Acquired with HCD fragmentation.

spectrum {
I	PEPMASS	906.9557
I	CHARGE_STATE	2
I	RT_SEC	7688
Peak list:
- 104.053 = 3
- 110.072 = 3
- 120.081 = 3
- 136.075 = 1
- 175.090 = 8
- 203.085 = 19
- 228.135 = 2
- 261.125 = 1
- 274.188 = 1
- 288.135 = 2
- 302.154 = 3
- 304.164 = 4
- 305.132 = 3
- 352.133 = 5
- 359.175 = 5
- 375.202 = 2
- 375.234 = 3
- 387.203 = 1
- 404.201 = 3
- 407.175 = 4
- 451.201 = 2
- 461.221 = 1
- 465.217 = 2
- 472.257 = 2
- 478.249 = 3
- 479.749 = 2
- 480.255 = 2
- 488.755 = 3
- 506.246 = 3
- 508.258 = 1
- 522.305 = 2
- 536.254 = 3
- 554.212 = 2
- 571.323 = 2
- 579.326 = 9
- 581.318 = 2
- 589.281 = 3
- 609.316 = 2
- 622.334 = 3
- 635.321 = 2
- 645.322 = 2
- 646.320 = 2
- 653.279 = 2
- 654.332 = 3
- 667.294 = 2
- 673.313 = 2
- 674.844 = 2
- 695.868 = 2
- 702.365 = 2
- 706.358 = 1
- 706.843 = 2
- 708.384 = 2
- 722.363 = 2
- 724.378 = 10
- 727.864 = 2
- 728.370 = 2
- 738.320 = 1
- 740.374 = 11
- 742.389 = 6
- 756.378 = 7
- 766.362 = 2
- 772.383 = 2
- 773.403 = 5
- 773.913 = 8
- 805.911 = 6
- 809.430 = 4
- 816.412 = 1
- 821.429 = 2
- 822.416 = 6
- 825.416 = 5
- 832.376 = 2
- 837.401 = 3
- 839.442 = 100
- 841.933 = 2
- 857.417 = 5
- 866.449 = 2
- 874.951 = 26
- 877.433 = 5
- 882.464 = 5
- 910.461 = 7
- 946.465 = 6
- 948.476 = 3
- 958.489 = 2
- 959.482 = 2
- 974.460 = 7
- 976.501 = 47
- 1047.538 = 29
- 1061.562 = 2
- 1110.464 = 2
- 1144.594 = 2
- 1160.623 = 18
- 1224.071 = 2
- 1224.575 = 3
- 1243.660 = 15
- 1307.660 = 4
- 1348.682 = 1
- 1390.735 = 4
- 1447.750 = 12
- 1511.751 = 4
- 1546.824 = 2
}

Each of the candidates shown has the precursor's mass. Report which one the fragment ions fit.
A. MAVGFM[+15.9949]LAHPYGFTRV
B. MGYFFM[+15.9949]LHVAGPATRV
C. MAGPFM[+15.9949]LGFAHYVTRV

A, namely MAVGFM[+15.9949]LAHPYGFTRV.

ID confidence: confident
Interpreted peaks: y(2) (274.188), y(3) (375.234), y(4) (522.305), y(5) (579.326), y(6) (742.389), y(7) (839.442), y(8) (976.501), y(8)(2+) (488.755), y(9) (1047.538), y(10) (1160.623), y(11) (1307.660), y(11)(2+) (654.332), y(12)(2+) (727.864), y(13) (1511.751), y(13)(2+) (756.378), y(14)(2+) (805.911), b(2) (203.085), b(3) (302.154), b(4) (359.175), b(5) (506.246), b(6) (653.279), b(7) (766.362), b(8) (837.401), b(9) (974.460), y(6)-H2O (724.378), y(7)-H2O (821.429), y(7)-NH3 (822.416), y(8)-H2O (958.489), y(8)-NH3 (959.482), y(8)-H2O(2+) (479.749), y(11)-CH4SO (1243.660), y(11)-CH4SO(2+) (622.334), y(11)-H2O(2+) (645.322), y(12)-CH4SO (1390.735), y(12)-CH4SO(2+) (695.868), y(13)-CH4SO (1447.750), y(14)-CH4SO (1546.824), y(14)-CH4SO(2+) (773.913), b(6)-CH4SO (589.281), b(7)-CH4SO (702.365), b(8)-CH4SO (773.403), b(9)-CH4SO (910.461), a(2) (175.090), a(5) (478.249), a(9) (946.465), precursor-CH4SO(2+) (874.951), internal AVG (228.135), internal M[+15.9949]L (261.125), internal VGF (304.164), internal GFM[+15.9949] (352.133), internal AVGF (375.202), internal VGFM[+15.9949] (451.201), internal GFM[+15.9949]L (465.217), internal PYGFTR (722.363), immonium M (104.053), immonium H (110.072), immonium F (120.081), immonium Y (136.075), y(8)-H2O(2+) M+1 (480.255), y(12)(2+) M+1 (728.370)